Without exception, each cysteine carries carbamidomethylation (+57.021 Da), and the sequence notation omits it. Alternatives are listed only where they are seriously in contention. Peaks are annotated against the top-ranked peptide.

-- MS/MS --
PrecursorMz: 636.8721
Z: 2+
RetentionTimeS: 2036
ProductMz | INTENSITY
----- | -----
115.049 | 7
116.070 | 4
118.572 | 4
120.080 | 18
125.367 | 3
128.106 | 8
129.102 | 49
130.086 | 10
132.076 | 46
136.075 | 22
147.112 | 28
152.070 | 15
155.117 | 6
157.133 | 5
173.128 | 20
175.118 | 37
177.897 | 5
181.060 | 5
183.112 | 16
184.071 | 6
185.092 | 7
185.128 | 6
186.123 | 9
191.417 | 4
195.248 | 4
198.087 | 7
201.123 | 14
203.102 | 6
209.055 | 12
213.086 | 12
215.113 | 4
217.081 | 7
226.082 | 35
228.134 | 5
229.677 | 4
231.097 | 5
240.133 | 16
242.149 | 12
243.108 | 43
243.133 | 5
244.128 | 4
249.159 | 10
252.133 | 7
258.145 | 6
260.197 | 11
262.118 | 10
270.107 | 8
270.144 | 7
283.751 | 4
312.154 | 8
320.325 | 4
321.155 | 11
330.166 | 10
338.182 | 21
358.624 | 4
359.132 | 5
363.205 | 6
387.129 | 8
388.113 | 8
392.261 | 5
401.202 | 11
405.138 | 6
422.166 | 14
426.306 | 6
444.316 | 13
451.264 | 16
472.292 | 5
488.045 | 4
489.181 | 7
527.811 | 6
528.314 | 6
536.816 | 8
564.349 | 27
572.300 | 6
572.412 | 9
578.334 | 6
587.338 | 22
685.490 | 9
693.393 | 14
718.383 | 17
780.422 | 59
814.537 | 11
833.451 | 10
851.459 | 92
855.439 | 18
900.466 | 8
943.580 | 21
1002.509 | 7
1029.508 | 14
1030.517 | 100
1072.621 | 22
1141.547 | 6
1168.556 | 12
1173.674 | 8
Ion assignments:
| m/z | ion |
|---|---|
| 147.11 | y1 +K |
| 260.20 | y2 +I |
| 444.32 | y4 +AI |
| 572.41 | y5 +K |
| 685.49 | y6 +I |
| 814.54 | y7 +E |
| 943.58 | y8 +E |
| 472.29 | y8++ |
| 1072.62 | y9 +E |
| 536.82 | y9++ |
| 1173.67 | y10 +T |
| 587.34 | y10++ |
| 201.12 | b2 +VT |
| 330.17 | b3 +E |
| 900.47 | b8 |
| 129.10 | y1-H2O |
| 130.09 | y1-NH3 |
| 426.31 | y4-H2O |
| 527.81 | y9-H2O++ |
| 578.33 | y10-H2O++ |
| 183.11 | b2-H2O |
| 312.15 | b3-H2O |
| 173.13 | a2 |
| 489.18 | internal TEEE |
| 528.31 | y9-H2O++ isotope |
First choice: VTEEEIKAIIK, 99%
Modified residues: none
Elemental formula: C57H101N13O19
Precursor error: -3.2 ppm
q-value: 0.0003
Protein match: Hemolysin (Fjoh_0419, A5FMX1)
Precursor neutral mass: 1271.730 Da
Order not shown by the fragments: none

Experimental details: The biological material was derived from Flavobacterium johnsoniae UW101. Cleavage enzyme: trypsin. The instrument in this experiment was Orbitrap Fusion Lumos.